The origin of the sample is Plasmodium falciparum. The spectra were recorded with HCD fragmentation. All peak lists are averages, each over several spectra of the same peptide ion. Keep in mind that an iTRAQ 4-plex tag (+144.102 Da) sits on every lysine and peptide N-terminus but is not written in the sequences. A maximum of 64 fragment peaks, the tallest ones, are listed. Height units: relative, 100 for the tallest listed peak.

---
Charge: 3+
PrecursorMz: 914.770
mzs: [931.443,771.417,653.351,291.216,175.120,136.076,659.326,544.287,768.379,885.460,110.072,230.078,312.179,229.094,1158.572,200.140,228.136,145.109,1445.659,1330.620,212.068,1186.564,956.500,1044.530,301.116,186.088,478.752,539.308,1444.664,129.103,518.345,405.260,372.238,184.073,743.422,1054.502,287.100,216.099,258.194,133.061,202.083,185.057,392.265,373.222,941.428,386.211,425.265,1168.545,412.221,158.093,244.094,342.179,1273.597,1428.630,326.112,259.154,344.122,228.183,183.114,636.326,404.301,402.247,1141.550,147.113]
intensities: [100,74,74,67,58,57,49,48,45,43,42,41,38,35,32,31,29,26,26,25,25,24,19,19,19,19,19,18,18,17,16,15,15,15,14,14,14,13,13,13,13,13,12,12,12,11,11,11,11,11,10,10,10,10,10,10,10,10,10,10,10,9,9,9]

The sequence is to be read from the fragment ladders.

The precursor m/z of 914.770 at charge 3+ translates to a neutral mass of 2741.288 Da.

y series (read from the C-terminus; start 19.018, water plus a proton):
y1 175.120: +156.102 = R
y2 312.179: +137.059 = H
y3 425.265: +113.086 = L/I
y4 539.308: +114.043 = N
y5 653.351: +114.043 = N
y6 768.379: +115.028 = D
y7 931.443: +163.064 = Y
y8 1044.530: +113.087 = L/I
y9 1158.572: +114.042 = N
y10 1273.597: +115.025 = D
y11 1330.620: +57.023 = G
y12 1444.664: +114.044 = N
Interval from the last y ion to the full peptide (MH+): 1297.63 = a stretch of undetermined residues

b series, read from the N-terminus, beginning at a proton (1.007):
b1 258.194: +257.187 = L/I with the terminal +144.10
b2 372.238: +114.044 = N
b4 544.287: +172.049 = a gap consistent with D + G
b6 771.417: +227.130 = a gap consistent with A + R, or L/I + N, or Q + V
b7 885.460: +114.043 = N
b8 956.500: +71.040 = A

Given the precursor mass, the b ion at 956.500 and the y ion at 1444.664 break bonds that are 342.14 apart: a stretch of undetermined residues

Putting the steps together: LN[172.049][227.130]NA[342.14]NGDNLYDNNLHR. This is not a full sequence. Leu and Ile weigh the same, so both are written L.

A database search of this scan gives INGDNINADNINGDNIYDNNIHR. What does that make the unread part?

Gap 172.049 -> GD (172.048)
Gap 227.130 -> NI (227.127)
Gap 342.14 -> DNI (342.154)
Whole peptide: calculated 2741.288 Da, measured 2741.288.

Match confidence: very strong, 99%
Matched peaks:
- 175.120: y1+
- 312.179: y2+
- 425.265: y3+
- 539.308: y4+
- 653.351: y5+
- 768.379: y6+
- 931.443: y7+
- 1044.530: y8+
- 1158.572: y9+
- 1273.597: y10+
- 1330.620: y11+
- 1444.664: y12+
- 258.194: b1+
- 372.238: b2+
- 544.287: b4+
- 771.417: b6+
- 885.460: b7+
- 956.500: b8+
- 158.093: y1-NH3+
- 636.326: y5-NH3+
- 1141.550: y9-NH3+
- 1054.502: b9-NH3+
- 1168.545: b10-NH3+
- 743.422: a6+
- 186.088: int. NA
- 200.140: int. NI-CO
- 202.083: int. DN-CO
- 228.136: int. NI
- 229.094: int. NN
- 230.078: int. DN
- 287.100: int. NGD
- 301.116: int. NAD
- 342.179: int. NIN
- 344.122: int. DNN
- 110.072: immonium H
- 136.076: immonium Y
- 145.109: tag ion
- 1445.659: y12+ M+1